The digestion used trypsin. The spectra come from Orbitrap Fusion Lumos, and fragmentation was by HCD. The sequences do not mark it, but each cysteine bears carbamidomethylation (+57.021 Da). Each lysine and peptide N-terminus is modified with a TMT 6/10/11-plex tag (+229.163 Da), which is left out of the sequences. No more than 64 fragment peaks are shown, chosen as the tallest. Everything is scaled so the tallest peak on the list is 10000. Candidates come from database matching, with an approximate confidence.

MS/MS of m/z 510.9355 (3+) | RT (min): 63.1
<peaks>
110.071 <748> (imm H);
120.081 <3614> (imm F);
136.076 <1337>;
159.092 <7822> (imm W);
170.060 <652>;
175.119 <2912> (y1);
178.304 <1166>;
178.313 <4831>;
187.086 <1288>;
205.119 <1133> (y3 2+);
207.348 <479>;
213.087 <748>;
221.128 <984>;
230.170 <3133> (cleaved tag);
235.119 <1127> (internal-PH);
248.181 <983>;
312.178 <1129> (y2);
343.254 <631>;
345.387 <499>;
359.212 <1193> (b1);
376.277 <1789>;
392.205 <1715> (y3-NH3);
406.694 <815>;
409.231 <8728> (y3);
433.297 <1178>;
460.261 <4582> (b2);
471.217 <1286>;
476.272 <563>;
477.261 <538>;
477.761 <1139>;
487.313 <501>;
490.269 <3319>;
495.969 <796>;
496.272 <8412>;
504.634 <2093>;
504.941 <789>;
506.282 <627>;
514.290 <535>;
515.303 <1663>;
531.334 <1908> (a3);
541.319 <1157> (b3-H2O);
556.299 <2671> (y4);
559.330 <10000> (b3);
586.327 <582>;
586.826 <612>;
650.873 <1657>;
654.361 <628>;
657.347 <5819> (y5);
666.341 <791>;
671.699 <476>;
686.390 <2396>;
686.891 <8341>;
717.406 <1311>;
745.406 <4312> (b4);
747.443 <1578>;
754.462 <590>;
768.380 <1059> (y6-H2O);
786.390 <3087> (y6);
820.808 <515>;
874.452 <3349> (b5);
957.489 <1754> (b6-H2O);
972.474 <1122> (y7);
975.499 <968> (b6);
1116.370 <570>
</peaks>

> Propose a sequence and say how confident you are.
ETVWETFPHR
Est. probability: 99%